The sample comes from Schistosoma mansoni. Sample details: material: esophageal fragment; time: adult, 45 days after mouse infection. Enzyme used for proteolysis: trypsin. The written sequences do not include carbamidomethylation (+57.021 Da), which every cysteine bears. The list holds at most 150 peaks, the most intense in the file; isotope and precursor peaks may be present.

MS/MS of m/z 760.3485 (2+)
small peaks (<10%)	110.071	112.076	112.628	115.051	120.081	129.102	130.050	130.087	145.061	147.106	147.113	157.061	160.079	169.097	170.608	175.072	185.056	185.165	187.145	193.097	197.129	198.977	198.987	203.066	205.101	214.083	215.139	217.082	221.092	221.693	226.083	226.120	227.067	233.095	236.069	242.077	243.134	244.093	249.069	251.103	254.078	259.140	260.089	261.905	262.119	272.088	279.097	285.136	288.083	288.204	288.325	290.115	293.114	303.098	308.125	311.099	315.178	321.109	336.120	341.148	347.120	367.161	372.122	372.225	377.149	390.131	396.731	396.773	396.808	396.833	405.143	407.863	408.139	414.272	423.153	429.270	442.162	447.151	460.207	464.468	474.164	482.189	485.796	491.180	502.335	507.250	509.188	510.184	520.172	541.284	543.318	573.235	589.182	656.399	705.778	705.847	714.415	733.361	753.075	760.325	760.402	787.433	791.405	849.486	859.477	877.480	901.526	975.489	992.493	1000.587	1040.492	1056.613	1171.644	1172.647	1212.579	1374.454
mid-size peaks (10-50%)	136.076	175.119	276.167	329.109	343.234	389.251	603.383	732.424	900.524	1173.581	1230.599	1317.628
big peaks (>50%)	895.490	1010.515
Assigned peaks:
m/z 175.119: y(1) +R
m/z 276.167: y(2) +T
m/z 389.251: y(3) +L
m/z 502.335: y(4) +L
m/z 603.383: y(5) +T
m/z 732.424: y(6) +E
m/z 895.490: y(7) +Y
m/z 1010.515: y(8) +D
m/z 1173.581: y(9) +Y
m/z 1230.599: y(10) +G
m/z 1317.628: y(11) +S
m/z 203.066: b(2) +DS
m/z 347.120: b(4) +SG
m/z 510.184: b(5) +Y
m/z 259.140: y(2)-NH3
m/z 372.225: y(3)-NH3
m/z 714.415: y(6)-H2O
m/z 877.480: y(7)-H2O
m/z 1212.579: y(10)-H2O
m/z 185.056: b(2)-H2O
m/z 272.088: b(3)-H2O
m/z 329.109: b(4)-H2O
m/z 175.072: a(2)
m/z 482.189: a(5)
m/z 145.061: internal SG
m/z 187.145: internal TL-CO
m/z 193.097: internal GY-CO
m/z 197.129: internal TL-H2O
m/z 215.139: internal TL
m/z 221.092: internal GY
m/z 251.103: internal YD-CO
m/z 279.097: internal YD
m/z 290.115: internal SGY-H2O
m/z 293.114: internal YE
m/z 308.125: internal SGY
m/z 336.120: internal GYD
m/z 390.131: internal DYE-H2O
m/z 408.139: internal DYE
m/z 423.153: internal SGYD
m/z 429.270: internal TLLT
m/z 442.162: internal YDY
m/z 509.188: internal DYET
m/z 136.076: immonium Y
Best hit: DSSGYDYETLLTR
Estimated confidence: secure, 99%
Modifications: none | Molecular formula: C65H98N16O26 | Calculated mass: 1518.6838 Da | Explained intensity: 72% | Cleavages seen: 11 of 12 | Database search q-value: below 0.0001 | Source protein: Eukaryotic translation initiation factor 2 subunit 2 (C4QPK4) | Position in protein: 118-130 | Species: Schistosoma mansoni | Order not shown by the fragments: D1-S2
Another precursor seems to contribute: MTDDGVLMLEAPVK, charge 2, m/z 759.88; its peaks: y(1) 147.113, b(2) 233.095, y(3) 343.234, y(4) 414.272, b(5) 520.172, y(6) 656.399, y(7) 787.433, y(8) 900.524, y(10) 1056.613, y(11) 1171.644